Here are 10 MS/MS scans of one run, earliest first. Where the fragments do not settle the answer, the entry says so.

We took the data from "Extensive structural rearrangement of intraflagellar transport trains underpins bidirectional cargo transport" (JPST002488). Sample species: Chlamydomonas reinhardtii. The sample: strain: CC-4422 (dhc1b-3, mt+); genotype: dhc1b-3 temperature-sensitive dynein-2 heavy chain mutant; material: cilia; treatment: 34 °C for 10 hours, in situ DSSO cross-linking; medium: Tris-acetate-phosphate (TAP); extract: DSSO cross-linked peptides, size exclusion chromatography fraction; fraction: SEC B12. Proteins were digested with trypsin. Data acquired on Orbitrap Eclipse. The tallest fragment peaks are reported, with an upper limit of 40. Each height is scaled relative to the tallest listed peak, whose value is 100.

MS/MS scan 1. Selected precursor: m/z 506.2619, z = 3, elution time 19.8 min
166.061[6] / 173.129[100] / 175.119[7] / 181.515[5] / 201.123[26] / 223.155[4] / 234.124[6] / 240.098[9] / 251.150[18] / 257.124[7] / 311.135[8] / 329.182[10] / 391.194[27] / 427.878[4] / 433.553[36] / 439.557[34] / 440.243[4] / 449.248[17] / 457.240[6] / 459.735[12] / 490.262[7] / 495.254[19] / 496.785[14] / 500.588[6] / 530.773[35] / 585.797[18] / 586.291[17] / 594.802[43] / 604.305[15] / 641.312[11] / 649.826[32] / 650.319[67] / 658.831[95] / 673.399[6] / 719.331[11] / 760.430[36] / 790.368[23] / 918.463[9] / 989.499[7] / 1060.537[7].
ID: SIQQAAKADNVSER (99%)
Error: -0.2 ppm | Bonds covered: 11 of 13 | Order not shown by the fragments: S1-I2, S12-E13
Annotated peaks:
166.061[6] ? / 173.129[100] a2 / 175.119[7] y1 / 181.515[5] ? / 201.123[26] b2 / 223.155[4] ? / 234.124[6] ? / 240.098[9] ? / 251.150[18] ? / 257.124[7] internal QQ / 311.135[8] ? / 329.182[10] b3 / 391.194[27] y3 / 427.878[4] ? / 433.553[36] ? / 439.557[34] y12^3 / 440.243[4] ? / 449.248[17] ? / 457.240[6] b4 / 459.735[12] y8^2 / 490.262[7] y4 / 495.254[19] y9^2 / 496.785[14] ? / 500.588[6] p-NH3^3 / 530.773[35] y10^2 / 585.797[18] y11-H2O^2 / 586.291[17] y5-H2O / 594.802[43] y11^2 / 604.305[15] y5 / 641.312[11] ? / 649.826[32] y12-H2O^2 / 650.319[67] y12-NH3^2 / 658.831[95] y12^2 / 673.399[6] ? / 719.331[11] y6 / 760.430[36] ? / 790.368[23] y7 / 918.463[9] y8 / 989.499[7] y9 / 1060.537[7] y10.

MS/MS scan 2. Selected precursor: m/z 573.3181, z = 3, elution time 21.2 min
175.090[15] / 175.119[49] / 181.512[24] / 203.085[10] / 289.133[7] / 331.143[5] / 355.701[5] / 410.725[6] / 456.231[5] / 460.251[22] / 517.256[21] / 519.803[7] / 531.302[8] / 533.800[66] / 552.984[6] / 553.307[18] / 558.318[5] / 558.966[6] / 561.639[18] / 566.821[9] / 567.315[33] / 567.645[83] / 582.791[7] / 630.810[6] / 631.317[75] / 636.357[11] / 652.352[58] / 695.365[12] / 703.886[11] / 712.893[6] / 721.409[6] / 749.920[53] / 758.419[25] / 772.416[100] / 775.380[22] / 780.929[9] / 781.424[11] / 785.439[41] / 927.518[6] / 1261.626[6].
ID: MAGGLRAPVGRPVSGHR (90%)
Error: +0.4 ppm | Bonds covered: 7 of 16 | Order not shown by the fragments: M1-A2, G3-R6, P8-R11, P12-V13, S14-G15
Annotated peaks:
175.090[15] a2 / 175.119[49] y1 / 181.512[24] ? / 203.085[10] b2 / 289.133[7] ? / 331.143[5] ? / 355.701[5] ? / 410.725[6] ? / 456.231[5] y4 / 460.251[22] ? / 517.256[21] ? / 519.803[7] ? / 531.302[8] y10^2 / 533.800[66] b11^2 / 552.984[6] ? / 553.307[18] ? / 558.318[5] ? / 558.966[6] ? / 561.639[18] ? / 566.821[9] y11^2 / 567.315[33] p-H2O^3 / 567.645[83] p-NH3^3 / 582.791[7] ? / 630.810[6] ? / 631.317[75] ? / 636.357[11] y12-NH3^2 / 652.352[58] y6 / 695.365[12] ? / 703.886[11] b15^2 / 712.893[6] ? / 721.409[6] y14-NH3^2 / 749.920[53] y15-NH3^2 / 758.419[25] ? / 772.416[100] b16^2 / 775.380[22] ? / 780.929[9] ? / 781.424[11] ? / 785.439[41] y16-NH3^2 / 927.518[6] ? / 1261.626[6] ?.

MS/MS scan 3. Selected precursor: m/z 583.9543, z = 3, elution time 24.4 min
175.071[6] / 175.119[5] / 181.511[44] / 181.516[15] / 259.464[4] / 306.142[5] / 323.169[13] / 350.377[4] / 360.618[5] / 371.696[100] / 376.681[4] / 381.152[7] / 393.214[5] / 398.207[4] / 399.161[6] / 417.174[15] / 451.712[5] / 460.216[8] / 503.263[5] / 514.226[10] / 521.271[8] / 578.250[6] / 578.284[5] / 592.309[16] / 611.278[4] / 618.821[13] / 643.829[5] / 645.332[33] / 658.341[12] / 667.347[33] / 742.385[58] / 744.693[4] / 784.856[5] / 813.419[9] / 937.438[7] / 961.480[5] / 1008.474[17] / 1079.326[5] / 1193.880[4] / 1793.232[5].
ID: SSGGGAPPPTQAPPGGASTR (90%)
Error: -1.8 ppm | Bonds covered: 8 of 19 | Order not shown by the fragments: G3-A6, P9-Q11, P14-T19
Annotated peaks:
175.071[6] b2 / 175.119[5] y1 / 181.511[44] ? / 181.516[15] ? / 259.464[4] ? / 306.142[5] ? / 323.169[13] y7^2 / 350.377[4] ? / 360.618[5] ? / 371.696[100] y8^2 / 376.681[4] ? / 381.152[7] ? / 393.214[5] internal PPPT / 398.207[4] y9-H2O^2 / 399.161[6] b6-H2O / 417.174[15] b6 / 451.712[5] ? / 460.216[8] ? / 503.263[5] ? / 514.226[10] b7 / 521.271[8] internal PPPTQ / 578.250[6] ? / 578.284[5] p-NH3^3 / 592.309[16] internal PPPTQA / 611.278[4] b8 / 618.821[13] y13^2 / 643.829[5] ? / 645.332[33] y7 / 658.341[12] y14-H2O^2 / 667.347[33] y14^2 / 742.385[58] y8 / 744.693[4] ? / 784.856[5] ? / 813.419[9] y9 / 937.438[7] b11 / 961.480[5] ? / 1008.474[17] b12 / 1079.326[5] ? / 1193.880[4] ? / 1793.232[5] ?.

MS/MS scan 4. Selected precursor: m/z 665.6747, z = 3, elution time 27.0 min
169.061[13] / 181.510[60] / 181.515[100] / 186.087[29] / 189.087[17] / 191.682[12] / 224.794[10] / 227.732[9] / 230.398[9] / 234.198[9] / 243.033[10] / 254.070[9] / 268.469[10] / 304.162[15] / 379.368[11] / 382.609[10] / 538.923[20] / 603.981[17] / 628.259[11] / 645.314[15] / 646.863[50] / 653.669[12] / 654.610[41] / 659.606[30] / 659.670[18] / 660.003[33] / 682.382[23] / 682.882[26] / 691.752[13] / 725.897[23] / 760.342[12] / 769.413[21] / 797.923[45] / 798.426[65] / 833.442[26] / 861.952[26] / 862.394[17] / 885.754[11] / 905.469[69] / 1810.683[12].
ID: GQSGAGSSAGPARPGAVAGAVGGR (90%)
Error: -1.0 ppm | Bonds covered: 8 of 23 | Order not shown by the fragments: G1-Q2, G10-R24
Annotated peaks:
169.061[13] b2-NH3 / 181.510[60] ? / 181.515[100] ? / 186.087[29] b2 / 189.087[17] ? / 191.682[12] ? / 224.794[10] ? / 227.732[9] ? / 230.398[9] ? / 234.198[9] ? / 243.033[10] ? / 254.070[9] ? / 268.469[10] ? / 304.162[15] ? / 379.368[11] ? / 382.609[10] ? / 538.923[20] ? / 603.981[17] y22^3 / 628.259[11] ? / 645.314[15] ? / 646.863[50] y15^2 / 653.669[12] ? / 654.610[41] ? / 659.606[30] ? / 659.670[18] p-H2O^3 / 660.003[33] p-NH3^3 / 682.382[23] y16^2 / 682.882[26] y16^2 isotope / 691.752[13] ? / 725.897[23] y17^2 / 760.342[12] ? / 769.413[21] y18^2 / 797.923[45] y19^2 / 798.426[65] y19^2 isotope / 833.442[26] y20^2 / 861.952[26] y21^2 / 862.394[17] ? / 885.754[11] ? / 905.469[69] y22^2 / 1810.683[12] ?.

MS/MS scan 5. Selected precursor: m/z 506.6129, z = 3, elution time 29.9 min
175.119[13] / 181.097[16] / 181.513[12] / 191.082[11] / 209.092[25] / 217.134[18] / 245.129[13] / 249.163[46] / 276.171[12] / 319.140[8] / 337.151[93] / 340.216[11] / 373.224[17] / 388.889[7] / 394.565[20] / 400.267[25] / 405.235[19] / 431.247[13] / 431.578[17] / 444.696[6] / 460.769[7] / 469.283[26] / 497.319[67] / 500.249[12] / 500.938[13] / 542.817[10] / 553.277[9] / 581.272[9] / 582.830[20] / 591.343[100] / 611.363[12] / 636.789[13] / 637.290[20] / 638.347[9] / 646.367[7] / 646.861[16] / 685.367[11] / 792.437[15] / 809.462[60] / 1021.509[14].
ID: (pyro)-QPQPFKPTNPPKR (99%)
Error: +1.2 ppm | Bonds covered: 9 of 12 | Order not shown by the fragments: Q1-P2, P7-T8, P11-K12
Annotated peaks:
175.119[13] y1 / 181.097[16] a2 / 181.513[12] ? / 191.082[11] b2-H2O / 209.092[25] b2 / 217.134[18] internal PF-CO / 245.129[13] internal PF / 249.163[46] y4^2 / 276.171[12] internal FK / 319.140[8] b3-H2O / 337.151[93] b3 / 340.216[11] ? / 373.224[17] internal PFK / 388.889[7] ? / 394.565[20] y10^3 / 400.267[25] y3 / 405.235[19] y7^2 / 431.247[13] ? / 431.578[17] ? / 444.696[6] ? / 460.769[7] y8-NH3^2 / 469.283[26] y8^2 / 497.319[67] y4 / 500.249[12] ? / 500.938[13] p-NH3^3 / 542.817[10] y9^2 / 553.277[9] a5 / 581.272[9] b5 / 582.830[20] y10-NH3^2 / 591.343[100] y10^2 / 611.363[12] y5 / 636.789[13] ? / 637.290[20] ? / 638.347[9] ? / 646.367[7] y11-H2O^2 / 646.861[16] y11-NH3^2 / 685.367[11] internal PFKPTN / 792.437[15] y7-NH3 / 809.462[60] y7 / 1021.509[14] b9.

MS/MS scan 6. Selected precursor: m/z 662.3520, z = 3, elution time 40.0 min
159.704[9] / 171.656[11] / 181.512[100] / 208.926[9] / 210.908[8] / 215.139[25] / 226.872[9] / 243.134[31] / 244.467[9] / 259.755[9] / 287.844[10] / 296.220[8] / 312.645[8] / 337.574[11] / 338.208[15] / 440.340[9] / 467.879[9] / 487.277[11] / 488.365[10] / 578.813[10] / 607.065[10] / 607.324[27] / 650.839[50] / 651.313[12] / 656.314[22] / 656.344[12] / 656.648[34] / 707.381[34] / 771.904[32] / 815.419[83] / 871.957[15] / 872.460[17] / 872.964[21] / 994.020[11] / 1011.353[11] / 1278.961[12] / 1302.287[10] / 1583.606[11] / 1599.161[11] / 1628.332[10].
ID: ELISEISGGQGQNKNLAAR (90%)
Error: +0.2 ppm | Bonds covered: 7 of 18 | Order not shown by the fragments: E1-L2, G9-R19
Annotated peaks:
159.704[9] ? / 171.656[11] ? / 181.512[100] ? / 208.926[9] ? / 210.908[8] ? / 215.139[25] a2 / 226.872[9] ? / 243.134[31] b2 / 244.467[9] ? / 259.755[9] ? / 287.844[10] ? / 296.220[8] ? / 312.645[8] ? / 337.574[11] ? / 338.208[15] b3-H2O / 440.340[9] ? / 467.879[9] ? / 487.277[11] ? / 488.365[10] ? / 578.813[10] y11^2 / 607.065[10] ? / 607.324[27] y12^2 / 650.839[50] y13^2 / 651.313[12] ? / 656.314[22] ? / 656.344[12] p-H2O^3 / 656.648[34] ? / 707.381[34] y14^2 / 771.904[32] y15^2 / 815.419[83] y16^2 / 871.957[15] y17^2 / 872.460[17] y17^2 isotope / 872.964[21] y17^2 2nd isotope / 994.020[11] ? / 1011.353[11] ? / 1278.961[12] ? / 1302.287[10] ? / 1583.606[11] ? / 1599.161[11] ? / 1628.332[10] ?.

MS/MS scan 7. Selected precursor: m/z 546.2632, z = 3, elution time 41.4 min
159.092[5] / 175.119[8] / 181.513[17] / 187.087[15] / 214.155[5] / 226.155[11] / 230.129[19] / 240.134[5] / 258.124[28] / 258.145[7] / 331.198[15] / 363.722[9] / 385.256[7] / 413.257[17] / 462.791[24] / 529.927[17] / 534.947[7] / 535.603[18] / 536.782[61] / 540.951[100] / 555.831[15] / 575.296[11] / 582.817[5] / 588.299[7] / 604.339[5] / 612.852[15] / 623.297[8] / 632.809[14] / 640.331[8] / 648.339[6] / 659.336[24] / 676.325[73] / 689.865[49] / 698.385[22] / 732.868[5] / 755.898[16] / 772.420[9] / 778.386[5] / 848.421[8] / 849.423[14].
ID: DGISDGNGGLKGPMYR (90%)
Error: +0.2 ppm | Bonds covered: 6 of 15 | Order not shown by the fragments: D1-G2, G6-K11, G12-Y15
Annotated peaks:
159.092[5] ? / 175.119[8] y1 / 181.513[17] ? / 187.087[15] ? / 214.155[5] ? / 226.155[11] ? / 230.129[19] ? / 240.134[5] ? / 258.124[28] ? / 258.145[7] a3 / 331.198[15] ? / 363.722[9] ? / 385.256[7] ? / 413.257[17] ? / 462.791[24] ? / 529.927[17] ? / 534.947[7] ? / 535.603[18] ? / 536.782[61] ? / 540.951[100] ? / 555.831[15] ? / 575.296[11] y11^2 / 582.817[5] ? / 588.299[7] ? / 604.339[5] ? / 612.852[15] ? / 623.297[8] y5 / 632.809[14] y12^2 / 640.331[8] ? / 648.339[6] ? / 659.336[24] ? / 676.325[73] y13^2 / 689.865[49] ? / 698.385[22] ? / 732.868[5] y14^2 / 755.898[16] ? / 772.420[9] ? / 778.386[5] ? / 848.421[8] ? / 849.423[14] ?.

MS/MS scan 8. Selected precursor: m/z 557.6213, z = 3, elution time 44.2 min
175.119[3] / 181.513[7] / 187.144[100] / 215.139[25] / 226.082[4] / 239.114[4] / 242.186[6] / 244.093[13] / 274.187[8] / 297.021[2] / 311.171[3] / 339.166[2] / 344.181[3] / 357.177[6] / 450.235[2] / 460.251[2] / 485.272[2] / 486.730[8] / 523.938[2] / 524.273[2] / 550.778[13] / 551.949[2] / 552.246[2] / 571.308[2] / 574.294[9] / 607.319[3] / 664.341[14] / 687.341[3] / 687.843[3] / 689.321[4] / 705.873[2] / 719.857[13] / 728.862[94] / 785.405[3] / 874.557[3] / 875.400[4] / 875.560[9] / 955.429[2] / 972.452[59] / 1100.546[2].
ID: TIENLKPWDNGEVR (99%)
Error: -0.2 ppm | Bonds covered: 12 of 13 | Order not shown by the fragments: G11-E12
Annotated peaks:
175.119[3] y1 / 181.513[7] ? / 187.144[100] a2 / 215.139[25] b2 / 226.082[4] internal EN-H2O / 239.114[4] ? / 242.186[6] internal LK / 244.093[13] internal EN / 274.187[8] y2 / 297.021[2] ? / 311.171[3] ? / 339.166[2] internal IEN-H2O / 344.181[3] b3 / 357.177[6] internal IEN / 450.235[2] ? / 460.251[2] y4 / 485.272[2] internal ENLK / 486.730[8] y8^2 / 523.938[2] y13^3 / 524.273[2] y13^3 isotope / 550.778[13] y9^2 / 551.949[2] p-NH3^3 / 552.246[2] ? / 571.308[2] b5 / 574.294[9] y5 / 607.319[3] y10^2 / 664.341[14] y11^2 / 687.341[3] ? / 687.843[3] ? / 689.321[4] y6 / 705.873[2] ? / 719.857[13] y12-H2O^2 / 728.862[94] y12^2 / 785.405[3] y13^2 / 874.557[3] ? / 875.400[4] y7 / 875.560[9] ? / 955.429[2] y8-NH3 / 972.452[59] y8 / 1100.546[2] y9.

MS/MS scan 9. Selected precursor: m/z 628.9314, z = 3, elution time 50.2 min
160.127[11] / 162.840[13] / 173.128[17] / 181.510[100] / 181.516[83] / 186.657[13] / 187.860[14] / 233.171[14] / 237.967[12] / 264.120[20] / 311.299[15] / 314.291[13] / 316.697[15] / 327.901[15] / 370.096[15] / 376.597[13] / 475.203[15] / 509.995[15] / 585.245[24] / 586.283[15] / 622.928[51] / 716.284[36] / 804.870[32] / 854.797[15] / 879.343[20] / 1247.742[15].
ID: QPLDGDHGWYMSYC(cam)R (60%)
Annotated peaks:
160.127[11] ? / 162.840[13] ? / 173.128[17] ? / 181.510[100] ? / 181.516[83] ? / 186.657[13] ? / 187.860[14] ? / 233.171[14] ? / 237.967[12] ? / 264.120[20] ? / 311.299[15] ? / 314.291[13] ? / 316.697[15] ? / 327.901[15] ? / 370.096[15] ? / 376.597[13] ? / 475.203[15] ? / 509.995[15] ? / 585.245[24] y4 / 586.283[15] ? / 622.928[51] p-H2O^3 / 716.284[36] y5 / 804.870[32] ? / 854.797[15] ? / 879.343[20] y6 / 1247.742[15] ?.

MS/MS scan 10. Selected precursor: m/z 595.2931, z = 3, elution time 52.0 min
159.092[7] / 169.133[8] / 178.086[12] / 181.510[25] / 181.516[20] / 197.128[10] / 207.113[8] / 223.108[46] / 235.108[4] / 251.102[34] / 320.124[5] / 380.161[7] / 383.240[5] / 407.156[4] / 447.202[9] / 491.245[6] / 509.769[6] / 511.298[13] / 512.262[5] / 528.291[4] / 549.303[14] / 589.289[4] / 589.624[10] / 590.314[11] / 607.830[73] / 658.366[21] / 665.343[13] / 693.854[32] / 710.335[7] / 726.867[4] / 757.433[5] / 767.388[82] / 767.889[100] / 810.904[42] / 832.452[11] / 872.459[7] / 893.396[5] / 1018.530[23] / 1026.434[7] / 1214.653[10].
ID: YSFGDPVWNKVSEGAK (99%)
Error: -0.1 ppm | Bonds covered: 9 of 15 | Order not shown by the fragments: P6-V7, N9-K10, S12-K16
Annotated peaks:
159.092[7] immonium W / 169.133[8] internal PV-CO / 178.086[12] ? / 181.510[25] ? / 181.516[20] ? / 197.128[10] internal PV / 207.113[8] internal SF-CO / 223.108[46] a2 / 235.108[4] internal SF / 251.102[34] b2 / 320.124[5] internal FGD / 380.161[7] b3-H2O / 383.240[5] ? / 407.156[4] internal SFGD / 447.202[9] ? / 491.245[6] y5 / 509.769[6] y9^2 / 511.298[13] ? / 512.262[5] ? / 528.291[4] internal VWNK / 549.303[14] ? / 589.289[4] p-H2O^3 / 589.624[10] ? / 590.314[11] y6 / 607.830[73] y11^2 / 658.366[21] ? / 665.343[13] y12^2 / 693.854[32] y13^2 / 710.335[7] ? / 726.867[4] ? / 757.433[5] ? / 767.388[82] y14^2 / 767.889[100] y14^2 isotope / 810.904[42] y15^2 / 832.452[11] y8 / 872.459[7] ? / 893.396[5] ? / 1018.530[23] y9 / 1026.434[7] ? / 1214.653[10] y11.